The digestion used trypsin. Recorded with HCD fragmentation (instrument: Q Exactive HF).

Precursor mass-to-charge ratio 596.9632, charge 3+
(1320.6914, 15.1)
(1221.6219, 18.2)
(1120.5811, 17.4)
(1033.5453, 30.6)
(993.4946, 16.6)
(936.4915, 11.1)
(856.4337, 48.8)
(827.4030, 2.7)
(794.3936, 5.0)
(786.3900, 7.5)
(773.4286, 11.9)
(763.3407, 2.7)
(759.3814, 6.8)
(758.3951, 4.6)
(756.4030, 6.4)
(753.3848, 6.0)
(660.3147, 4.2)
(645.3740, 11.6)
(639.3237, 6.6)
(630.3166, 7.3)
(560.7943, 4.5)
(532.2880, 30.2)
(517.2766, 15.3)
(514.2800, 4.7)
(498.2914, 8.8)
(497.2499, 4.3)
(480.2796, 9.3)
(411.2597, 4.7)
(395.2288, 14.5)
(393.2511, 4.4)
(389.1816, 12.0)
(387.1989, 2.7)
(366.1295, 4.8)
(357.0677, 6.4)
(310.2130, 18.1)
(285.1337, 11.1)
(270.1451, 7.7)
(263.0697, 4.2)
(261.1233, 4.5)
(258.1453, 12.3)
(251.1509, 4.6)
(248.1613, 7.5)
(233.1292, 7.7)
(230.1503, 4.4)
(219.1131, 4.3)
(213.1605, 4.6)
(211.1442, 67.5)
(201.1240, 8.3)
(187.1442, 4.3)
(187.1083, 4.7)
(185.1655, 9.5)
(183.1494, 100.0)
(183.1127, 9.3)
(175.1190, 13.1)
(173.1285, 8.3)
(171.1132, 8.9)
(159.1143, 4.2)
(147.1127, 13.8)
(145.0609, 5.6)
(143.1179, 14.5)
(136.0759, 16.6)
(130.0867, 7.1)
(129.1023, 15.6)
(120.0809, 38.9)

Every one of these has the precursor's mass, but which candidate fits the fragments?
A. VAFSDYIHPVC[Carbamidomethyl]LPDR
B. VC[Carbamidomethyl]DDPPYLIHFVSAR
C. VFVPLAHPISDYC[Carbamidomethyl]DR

Select A (VAFSDYIHPVC[Carbamidomethyl]LPDR). The b and y ion matches total 8 for A, 1 for B and 1 for C.

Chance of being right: 99%
Interpreted peaks:
Imm-F: 120.0809
Imm-Y: 136.0759
a2: 143.1179
b2: 171.1132
y1: 175.1190
int. SDY: 366.1295
y3: 387.1989
y8^2+: 497.2499
y5: 660.3147
y6: 759.3814
y7: 856.4337
y8: 993.4946